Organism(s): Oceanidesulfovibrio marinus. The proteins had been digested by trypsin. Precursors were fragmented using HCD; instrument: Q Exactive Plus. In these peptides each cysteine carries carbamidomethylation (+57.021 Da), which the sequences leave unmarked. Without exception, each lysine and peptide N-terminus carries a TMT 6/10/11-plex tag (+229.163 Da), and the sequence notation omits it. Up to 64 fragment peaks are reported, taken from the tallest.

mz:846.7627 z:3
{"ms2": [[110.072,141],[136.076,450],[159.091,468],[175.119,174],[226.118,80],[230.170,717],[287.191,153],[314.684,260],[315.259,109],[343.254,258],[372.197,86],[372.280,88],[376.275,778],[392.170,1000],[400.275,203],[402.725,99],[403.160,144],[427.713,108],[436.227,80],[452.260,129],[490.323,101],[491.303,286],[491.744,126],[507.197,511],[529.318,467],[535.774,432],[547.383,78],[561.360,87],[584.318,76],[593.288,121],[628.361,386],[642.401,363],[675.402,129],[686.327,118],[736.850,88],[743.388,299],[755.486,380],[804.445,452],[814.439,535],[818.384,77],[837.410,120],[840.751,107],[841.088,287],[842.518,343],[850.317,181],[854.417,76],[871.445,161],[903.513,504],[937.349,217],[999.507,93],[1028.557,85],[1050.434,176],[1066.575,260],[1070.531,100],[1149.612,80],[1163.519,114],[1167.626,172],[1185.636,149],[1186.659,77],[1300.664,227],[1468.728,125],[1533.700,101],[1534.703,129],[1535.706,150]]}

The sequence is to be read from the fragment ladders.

Precursor: m/z 846.7627; charge: 3+; neutral mass: 2537.266 Da.

Reading from the C-terminal end, the y series starts at water plus a proton (19.018):
y1 376.275: +357.257 = K(+229.16)
y2 491.303: +115.028 = D
y3 628.361: +137.058 = H
y4 743.388: +115.027 = D
y5 871.445: +128.057 = Q
y6 999.507: +128.062 = Q
Gap between the last y ion and the whole peptide (MH+): 1538.77 = a gap that this step does not resolve

b-ion ladder, read starting at the N-terminus, from a single proton (1.007):
b1 343.254: +342.247 = L/I with the terminal +229.16
b2 490.323: +147.069 = F
b3 561.360: +71.037 = A
b4 675.402: +114.042 = N
b5 804.445: +129.043 = E
b6 903.513: +99.068 = V
b7 1066.575: +163.062 = Y
b8 1167.626: +101.051 = T
b10 1468.728: +301.102 = possibly D + W (order not shown)

Given the precursor mass, the b ion at 1468.728 and the y ion at 999.507 break bonds that are 71.05 apart: A

Reading, N- to C-terminus: LFANEVYT<gap 301.102>AQQDHDK (unresolved stretches are given as masses). Any L could be I.

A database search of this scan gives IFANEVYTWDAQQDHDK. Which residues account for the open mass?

301.102 Da is WD, whose residues add up to 301.106.
The peptide's calculated mass is 2537.259 Da.

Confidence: near certain, 99%
Marked peaks:
m/z 376.28: y1
m/z 230.17: tag ion
m/z 903.51: b6
m/z 159.09: immonium W
m/z 804.45: b5
m/z 136.08: immonium Y
m/z 535.77: y7^2+
m/z 628.36: y3
m/z 743.39: y4
m/z 841.09: precursor-NH3^3+
m/z 491.30: y2
m/z 314.68: y3^2+
m/z 1066.58: b7
m/z 343.25: b1
m/z 1167.63: b8
m/z 871.45: y5
m/z 403.16: int TWD
m/z 110.07: immonium H
m/z 675.40: b4
m/z 491.74: y6-NH3^2+
m/z 1468.73: b10
m/z 593.29: y8^2+
m/z 686.33: y9^2+
m/z 315.26: a1
m/z 427.71: y5-NH3^2+
m/z 840.75: precursor-H2O^3+
m/z 490.32: b2
m/z 999.51: y6
m/z 736.85: y10^2+
m/z 561.36: b3
m/z 372.20: y4^2+
m/z 1149.61: b8-H2O
m/z 436.23: y5^2+
m/z 818.38: y11^2+
m/z 854.42: y5-NH3